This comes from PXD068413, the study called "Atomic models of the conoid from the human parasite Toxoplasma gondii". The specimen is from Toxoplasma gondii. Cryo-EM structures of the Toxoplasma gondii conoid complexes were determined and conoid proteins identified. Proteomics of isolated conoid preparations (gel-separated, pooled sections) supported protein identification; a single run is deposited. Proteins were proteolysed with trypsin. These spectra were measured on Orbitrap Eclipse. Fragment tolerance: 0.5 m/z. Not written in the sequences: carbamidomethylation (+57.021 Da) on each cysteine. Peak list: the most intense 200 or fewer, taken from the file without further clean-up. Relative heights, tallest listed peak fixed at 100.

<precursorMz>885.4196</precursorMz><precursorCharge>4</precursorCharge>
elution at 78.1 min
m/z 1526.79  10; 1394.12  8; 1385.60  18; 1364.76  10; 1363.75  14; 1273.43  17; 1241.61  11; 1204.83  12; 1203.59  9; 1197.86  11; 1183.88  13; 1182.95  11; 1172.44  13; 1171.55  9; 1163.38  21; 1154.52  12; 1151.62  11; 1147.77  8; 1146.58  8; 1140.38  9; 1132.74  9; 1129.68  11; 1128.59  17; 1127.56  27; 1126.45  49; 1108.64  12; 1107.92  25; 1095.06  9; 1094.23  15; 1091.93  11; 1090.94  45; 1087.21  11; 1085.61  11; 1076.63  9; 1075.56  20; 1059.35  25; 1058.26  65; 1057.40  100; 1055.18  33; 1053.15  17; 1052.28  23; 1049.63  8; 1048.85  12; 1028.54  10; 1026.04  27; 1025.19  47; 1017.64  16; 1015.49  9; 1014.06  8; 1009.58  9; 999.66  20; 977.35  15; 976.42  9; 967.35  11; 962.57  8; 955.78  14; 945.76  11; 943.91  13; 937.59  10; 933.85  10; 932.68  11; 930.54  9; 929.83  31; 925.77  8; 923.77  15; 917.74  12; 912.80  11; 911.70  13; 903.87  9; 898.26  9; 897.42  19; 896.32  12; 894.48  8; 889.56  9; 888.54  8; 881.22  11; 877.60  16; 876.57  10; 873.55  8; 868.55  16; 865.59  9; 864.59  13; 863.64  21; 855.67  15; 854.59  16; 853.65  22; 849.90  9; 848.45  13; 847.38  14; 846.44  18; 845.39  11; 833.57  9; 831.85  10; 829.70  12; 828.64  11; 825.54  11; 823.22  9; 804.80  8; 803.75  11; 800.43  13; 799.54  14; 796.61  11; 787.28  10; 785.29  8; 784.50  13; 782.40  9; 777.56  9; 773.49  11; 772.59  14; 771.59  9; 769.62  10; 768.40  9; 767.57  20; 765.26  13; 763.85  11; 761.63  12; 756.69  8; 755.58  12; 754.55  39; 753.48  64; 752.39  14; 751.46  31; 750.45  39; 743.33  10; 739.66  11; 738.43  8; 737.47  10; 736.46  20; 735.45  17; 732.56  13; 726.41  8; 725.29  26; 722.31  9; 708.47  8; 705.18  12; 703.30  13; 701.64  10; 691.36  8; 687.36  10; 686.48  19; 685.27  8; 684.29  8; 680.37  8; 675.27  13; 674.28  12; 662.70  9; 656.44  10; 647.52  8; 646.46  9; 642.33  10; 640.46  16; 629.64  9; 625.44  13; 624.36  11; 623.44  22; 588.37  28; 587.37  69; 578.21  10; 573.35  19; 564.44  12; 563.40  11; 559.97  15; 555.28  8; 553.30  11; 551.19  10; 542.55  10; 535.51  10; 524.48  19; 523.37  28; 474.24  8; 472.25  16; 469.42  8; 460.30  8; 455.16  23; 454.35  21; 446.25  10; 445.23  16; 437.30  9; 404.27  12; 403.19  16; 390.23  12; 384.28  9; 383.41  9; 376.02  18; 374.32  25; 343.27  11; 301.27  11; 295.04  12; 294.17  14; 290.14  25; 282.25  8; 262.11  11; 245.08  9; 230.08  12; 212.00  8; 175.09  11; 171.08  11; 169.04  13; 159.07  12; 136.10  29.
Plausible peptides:
  TGAAGNPALPFEAQTPEEDAAHDNASILYPM[+15.9949]PAR, near certain
Chemical formula: C153H232N42O53S
Matched intensity: 21%
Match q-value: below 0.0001
Observed mass: 3537.649 Da
Fragment matches:
175.09 → y1
343.27 → y3
587.37 → y5
750.45 → y6
863.64 → y7
1363.75 → y12
1057.40 → y19^2
929.83 → y25^3
159.07 → b2
230.08 → b3
301.27 → b4
640.46 → b8
753.48 → b9
1126.45 → b12
212.00 → b3-18
472.25 → b6 or y4-18
136.10 → Imm-Y
588.37 → y5 13C
754.55 → b9 13C
864.59 → y7 13C
1127.56 → b12 13C
1364.76 → y12 13C